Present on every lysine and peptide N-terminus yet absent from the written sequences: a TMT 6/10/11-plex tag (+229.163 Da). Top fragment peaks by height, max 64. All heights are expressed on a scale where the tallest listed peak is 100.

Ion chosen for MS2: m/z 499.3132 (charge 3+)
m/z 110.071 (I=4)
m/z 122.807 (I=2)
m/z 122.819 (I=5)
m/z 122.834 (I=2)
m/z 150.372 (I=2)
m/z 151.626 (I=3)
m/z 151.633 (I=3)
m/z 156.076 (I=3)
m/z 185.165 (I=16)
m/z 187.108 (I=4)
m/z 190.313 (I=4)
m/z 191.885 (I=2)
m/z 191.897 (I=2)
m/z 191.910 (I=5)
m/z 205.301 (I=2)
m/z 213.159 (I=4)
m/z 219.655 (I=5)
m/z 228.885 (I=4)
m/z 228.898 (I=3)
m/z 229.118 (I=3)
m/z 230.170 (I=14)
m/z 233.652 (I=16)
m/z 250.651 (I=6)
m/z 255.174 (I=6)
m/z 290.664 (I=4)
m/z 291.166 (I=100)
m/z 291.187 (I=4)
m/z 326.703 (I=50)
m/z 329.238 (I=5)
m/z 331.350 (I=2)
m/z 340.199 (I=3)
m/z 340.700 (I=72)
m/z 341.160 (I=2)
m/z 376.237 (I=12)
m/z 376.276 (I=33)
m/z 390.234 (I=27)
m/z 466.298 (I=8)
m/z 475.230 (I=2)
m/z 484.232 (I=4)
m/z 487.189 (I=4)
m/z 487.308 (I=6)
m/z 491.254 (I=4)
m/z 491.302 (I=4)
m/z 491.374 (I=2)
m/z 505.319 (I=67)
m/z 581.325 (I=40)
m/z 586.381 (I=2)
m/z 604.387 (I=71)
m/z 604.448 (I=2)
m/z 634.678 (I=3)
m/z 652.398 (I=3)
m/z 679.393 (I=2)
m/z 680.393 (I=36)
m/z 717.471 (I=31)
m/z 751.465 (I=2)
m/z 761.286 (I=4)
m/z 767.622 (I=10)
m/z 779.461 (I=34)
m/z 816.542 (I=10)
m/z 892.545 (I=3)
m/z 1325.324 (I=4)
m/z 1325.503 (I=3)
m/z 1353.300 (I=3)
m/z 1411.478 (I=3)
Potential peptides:
  VHDVVIVEK	99%
PTMs: only the fixed ones
Calculated monoisotopic mass: 1494.9176 Da
Precursor error: +0.1 ppm
Explained intensity: 76%
Protein match: DUF1827 domain-containing protein (BWR10_10685, A0A2A5L7X4)
Taxon: Lacticaseibacillus rhamnosus
Fragment matches: 110.071 imm. H, 185.165 internal VI-CO, 213.159 internal VI, 229.118 internal VE, 230.170 cleaved tag, 233.652 b2++, 291.166 b3++, 329.238 b1, 340.700 b4++, 376.276 y1, 390.234 b5++, 466.298 b2, 487.308 y2-H2O, 505.319 y2, 581.325 b3, 586.381 y3-H2O, 604.387 y3, 652.398 a4, 680.393 b4, 717.471 y4, 751.465 a5, 779.461 b5, 816.542 y5, 892.545 b6

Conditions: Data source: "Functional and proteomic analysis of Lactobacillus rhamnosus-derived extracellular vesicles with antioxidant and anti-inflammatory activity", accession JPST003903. Material from Lacticaseibacillus rhamnosus was analysed. Conditions of this sample: strain: BS-Pro-8 (KCTC 15876BP); material: bacterial vesicles (extracellular vesicles and cell-derived vesicles, pooled); method: TMT 6-plex, nano-LC C18, Orbitrap Exploris 480; tmt channels: extracellular vesicles and cell-derived vesicles. The protease used was trypsin. These are HCD spectra.